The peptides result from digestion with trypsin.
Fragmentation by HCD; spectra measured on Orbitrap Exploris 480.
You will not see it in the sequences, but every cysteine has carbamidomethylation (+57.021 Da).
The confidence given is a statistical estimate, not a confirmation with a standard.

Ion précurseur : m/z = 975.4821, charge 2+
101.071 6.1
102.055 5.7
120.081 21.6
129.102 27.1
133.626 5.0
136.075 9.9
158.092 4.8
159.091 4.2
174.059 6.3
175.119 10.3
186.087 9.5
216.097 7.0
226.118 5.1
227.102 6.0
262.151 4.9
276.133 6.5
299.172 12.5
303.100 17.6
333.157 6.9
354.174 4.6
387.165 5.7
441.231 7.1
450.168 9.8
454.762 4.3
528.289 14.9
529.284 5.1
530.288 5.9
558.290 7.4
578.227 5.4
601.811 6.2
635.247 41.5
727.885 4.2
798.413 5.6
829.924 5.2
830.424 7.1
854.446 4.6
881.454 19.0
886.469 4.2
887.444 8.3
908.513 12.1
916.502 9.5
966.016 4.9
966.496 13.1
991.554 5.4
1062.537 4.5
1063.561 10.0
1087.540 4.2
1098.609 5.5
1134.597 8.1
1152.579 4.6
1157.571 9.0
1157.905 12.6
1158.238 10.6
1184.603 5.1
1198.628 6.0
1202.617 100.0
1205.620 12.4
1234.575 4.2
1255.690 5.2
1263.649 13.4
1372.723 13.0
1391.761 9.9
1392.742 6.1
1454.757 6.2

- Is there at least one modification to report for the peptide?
  Reportable modification: yes; acetylation on the N-terminus.

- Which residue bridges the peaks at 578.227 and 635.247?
  The residue matching the gap of 57.020 is glycine (G), residue mass 57.021.

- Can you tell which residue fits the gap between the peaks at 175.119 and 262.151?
  The peaks are 87.032 apart, matching serine (S) with residue mass 87.032.

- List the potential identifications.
  (+42.01)-MEFQGLPEGCIASILSR
Posterior probability: 99%

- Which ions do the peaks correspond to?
  - Q immonium, 101.071
- E immonium, 102.055
- F immonium, 120.081
- y1-NH3, 158.092
- b1, 174.059
- y1, 175.119
- y2, 262.151
- int QGL, 299.172
- b2, 303.100
- int FQG, 333.157
- b3, 450.168
- b4, 578.227
- y11++, 601.811
- b5, 635.247
- y11-H2O, 1184.603
- y11, 1202.617
- y13, 1372.723